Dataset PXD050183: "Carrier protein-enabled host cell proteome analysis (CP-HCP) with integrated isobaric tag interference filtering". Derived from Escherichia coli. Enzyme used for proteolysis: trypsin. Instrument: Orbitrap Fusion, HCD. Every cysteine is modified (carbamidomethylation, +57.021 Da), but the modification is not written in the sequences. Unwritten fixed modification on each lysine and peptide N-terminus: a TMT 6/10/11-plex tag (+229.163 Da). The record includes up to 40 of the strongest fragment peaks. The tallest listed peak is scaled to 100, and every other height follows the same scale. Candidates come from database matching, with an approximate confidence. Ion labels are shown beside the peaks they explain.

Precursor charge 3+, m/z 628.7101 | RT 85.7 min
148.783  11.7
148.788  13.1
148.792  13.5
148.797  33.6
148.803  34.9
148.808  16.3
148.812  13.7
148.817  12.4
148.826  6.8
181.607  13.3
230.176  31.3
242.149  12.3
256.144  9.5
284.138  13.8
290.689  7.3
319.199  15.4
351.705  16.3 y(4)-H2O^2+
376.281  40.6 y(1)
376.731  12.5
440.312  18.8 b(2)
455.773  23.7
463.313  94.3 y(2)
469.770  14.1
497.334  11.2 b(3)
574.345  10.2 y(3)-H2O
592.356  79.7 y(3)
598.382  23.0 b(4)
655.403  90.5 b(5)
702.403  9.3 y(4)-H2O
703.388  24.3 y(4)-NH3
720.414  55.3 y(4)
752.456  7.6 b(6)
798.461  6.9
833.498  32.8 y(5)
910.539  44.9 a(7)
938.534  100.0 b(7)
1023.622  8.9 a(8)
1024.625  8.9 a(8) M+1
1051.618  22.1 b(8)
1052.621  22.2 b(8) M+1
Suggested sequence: PIGTGPWILQESK, 99%
Modifications: only the fixed ones
Calculated monoisotopic mass: 1883.0922 Da
Precursor error: +8.6 ppm
Share of listed intensity explained: 70%
Protein match: Nickel-binding periplasmic protein (nikA, P33590)
Residues: 181-193
Observed mass: 1883.108 Da
Specificity: one end was not made by the enzyme
Order not shown by the fragments: P1-I2